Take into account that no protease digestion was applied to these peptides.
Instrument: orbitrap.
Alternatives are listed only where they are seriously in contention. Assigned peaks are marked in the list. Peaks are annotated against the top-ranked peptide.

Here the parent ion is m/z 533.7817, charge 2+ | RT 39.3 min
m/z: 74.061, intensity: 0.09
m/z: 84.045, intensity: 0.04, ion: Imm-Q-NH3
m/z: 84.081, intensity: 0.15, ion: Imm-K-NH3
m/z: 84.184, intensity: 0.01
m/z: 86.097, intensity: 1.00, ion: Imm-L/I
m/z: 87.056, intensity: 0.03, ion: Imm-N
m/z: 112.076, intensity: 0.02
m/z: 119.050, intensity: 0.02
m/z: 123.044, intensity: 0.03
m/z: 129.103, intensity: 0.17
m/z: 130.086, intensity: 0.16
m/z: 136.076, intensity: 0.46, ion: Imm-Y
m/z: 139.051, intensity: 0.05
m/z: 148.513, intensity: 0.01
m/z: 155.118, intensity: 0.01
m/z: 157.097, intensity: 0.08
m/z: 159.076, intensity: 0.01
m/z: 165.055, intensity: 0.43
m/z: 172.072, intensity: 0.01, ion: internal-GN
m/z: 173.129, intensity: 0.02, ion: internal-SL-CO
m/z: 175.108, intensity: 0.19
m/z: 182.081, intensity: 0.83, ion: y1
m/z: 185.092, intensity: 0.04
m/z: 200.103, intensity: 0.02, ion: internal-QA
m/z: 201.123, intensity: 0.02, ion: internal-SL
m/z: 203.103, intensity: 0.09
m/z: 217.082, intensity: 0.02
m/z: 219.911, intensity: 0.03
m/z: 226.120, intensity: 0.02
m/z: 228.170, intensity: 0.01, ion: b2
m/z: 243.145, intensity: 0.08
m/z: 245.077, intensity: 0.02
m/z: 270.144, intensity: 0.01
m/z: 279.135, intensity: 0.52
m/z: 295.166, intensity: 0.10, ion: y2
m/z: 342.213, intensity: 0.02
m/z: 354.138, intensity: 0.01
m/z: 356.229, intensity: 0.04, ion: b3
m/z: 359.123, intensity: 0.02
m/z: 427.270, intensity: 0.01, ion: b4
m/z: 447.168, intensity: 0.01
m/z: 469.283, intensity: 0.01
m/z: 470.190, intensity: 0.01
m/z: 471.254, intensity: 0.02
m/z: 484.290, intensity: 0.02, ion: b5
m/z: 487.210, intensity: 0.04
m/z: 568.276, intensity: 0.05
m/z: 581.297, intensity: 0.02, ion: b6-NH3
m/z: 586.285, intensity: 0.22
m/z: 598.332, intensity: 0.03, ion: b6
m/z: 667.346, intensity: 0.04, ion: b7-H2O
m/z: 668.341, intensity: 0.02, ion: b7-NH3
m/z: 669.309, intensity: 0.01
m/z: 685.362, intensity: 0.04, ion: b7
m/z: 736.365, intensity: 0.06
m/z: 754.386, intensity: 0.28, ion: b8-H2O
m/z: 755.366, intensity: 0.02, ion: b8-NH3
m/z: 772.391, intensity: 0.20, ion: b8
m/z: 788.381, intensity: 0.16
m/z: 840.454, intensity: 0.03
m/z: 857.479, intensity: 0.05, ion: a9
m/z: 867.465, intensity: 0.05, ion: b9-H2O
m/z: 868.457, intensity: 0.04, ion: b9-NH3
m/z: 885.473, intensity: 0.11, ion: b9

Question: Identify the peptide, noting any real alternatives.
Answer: KVQAGNSSLY
Conf.: 99%
Could also be: none in contention